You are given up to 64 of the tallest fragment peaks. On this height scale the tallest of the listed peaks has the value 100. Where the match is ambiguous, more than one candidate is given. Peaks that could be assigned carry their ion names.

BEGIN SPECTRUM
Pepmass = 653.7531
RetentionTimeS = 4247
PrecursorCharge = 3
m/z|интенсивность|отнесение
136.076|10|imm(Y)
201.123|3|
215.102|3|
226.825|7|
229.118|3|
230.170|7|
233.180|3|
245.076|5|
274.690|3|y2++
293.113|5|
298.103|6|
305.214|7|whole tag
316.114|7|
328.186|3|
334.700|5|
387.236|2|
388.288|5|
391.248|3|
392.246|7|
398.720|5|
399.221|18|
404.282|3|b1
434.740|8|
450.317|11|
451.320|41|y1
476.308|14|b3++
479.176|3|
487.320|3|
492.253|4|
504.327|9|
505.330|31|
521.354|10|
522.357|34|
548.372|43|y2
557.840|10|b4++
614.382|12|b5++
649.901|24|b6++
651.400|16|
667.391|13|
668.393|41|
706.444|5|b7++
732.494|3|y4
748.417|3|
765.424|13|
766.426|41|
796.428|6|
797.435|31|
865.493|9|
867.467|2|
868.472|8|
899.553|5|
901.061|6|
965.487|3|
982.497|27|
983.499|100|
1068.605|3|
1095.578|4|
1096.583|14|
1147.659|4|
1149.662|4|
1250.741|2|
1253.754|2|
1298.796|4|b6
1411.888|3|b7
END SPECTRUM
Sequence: (tmtpro)-VK(tmtpro)DYIAIPK(tmtpro), 99%
Chemical formula: C74[13C]21H158N14[15N]6O22; Calculated mass: 1958.2386 Da; Matched intensity: 24%; Bonds covered: 7 of 8; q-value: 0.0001; Stretches of unproven order: K2-D3
Likely co-fragmented peptide: (tmtpro)-SLYEADLVDEAK(tmtpro) [z=3] - 505.330 -> b2; 522.357 -> y2; 651.400 -> y3; 668.393 -> b3; 766.426 -> y4; 797.435 -> b4; 865.493 -> y5; 868.472 -> b5; 983.499 -> b6; 1096.583 -> b7

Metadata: Protein digestion was performed with trypsin. Analysis was carried out on Orbitrap Fusion Lumos.